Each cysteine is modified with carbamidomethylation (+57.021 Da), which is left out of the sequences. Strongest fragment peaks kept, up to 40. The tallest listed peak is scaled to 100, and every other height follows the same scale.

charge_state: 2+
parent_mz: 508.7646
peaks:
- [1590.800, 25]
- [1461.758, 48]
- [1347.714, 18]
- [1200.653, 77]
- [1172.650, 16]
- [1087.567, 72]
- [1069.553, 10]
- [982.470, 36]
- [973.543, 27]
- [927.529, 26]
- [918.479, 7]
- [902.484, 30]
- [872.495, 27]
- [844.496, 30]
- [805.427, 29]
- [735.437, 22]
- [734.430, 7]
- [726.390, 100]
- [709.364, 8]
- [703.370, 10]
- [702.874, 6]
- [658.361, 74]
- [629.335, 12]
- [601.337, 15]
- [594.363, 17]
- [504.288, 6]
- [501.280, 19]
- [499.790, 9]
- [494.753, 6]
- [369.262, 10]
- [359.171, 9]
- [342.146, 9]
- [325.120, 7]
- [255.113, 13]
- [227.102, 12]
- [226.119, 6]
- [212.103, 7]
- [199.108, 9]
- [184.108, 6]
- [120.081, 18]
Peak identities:
y4: 504.288
y5 +P: 601.337
y6 +G: 658.361
y7 +F: 805.427
y8 +P: 902.484
b2 +NP: 212.103
b3 +F: 359.171
y6-CH4SO: 594.363
b3-NH3: 342.146
a2: 184.108
Imm-F: 120.081
Peptide: NPFGPPM(+15.99)LK
P(correct): 0.99
Modifications: oxidation on M7
Mass error: -1.4 ppm
Share of listed intensity explained: 25%
Cleavages seen: 5 of 8
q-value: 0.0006
Species: Trichoplusia ni
Order not shown by the fragments: P6-K9

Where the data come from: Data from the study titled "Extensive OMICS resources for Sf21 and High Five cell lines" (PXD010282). The study covers Spodoptera frugiperda and Trichoplusia ni. The sample: strain: High Five; material: cells; extract: tryptic peptides, high pH reversed-phase prefractionated; method: MaxQuant Andromeda peak list, HCD FTMS. For digestion, trypsin was used. Processing: isotope clusters collapsed and converted to charge 1; other peaks left as measured.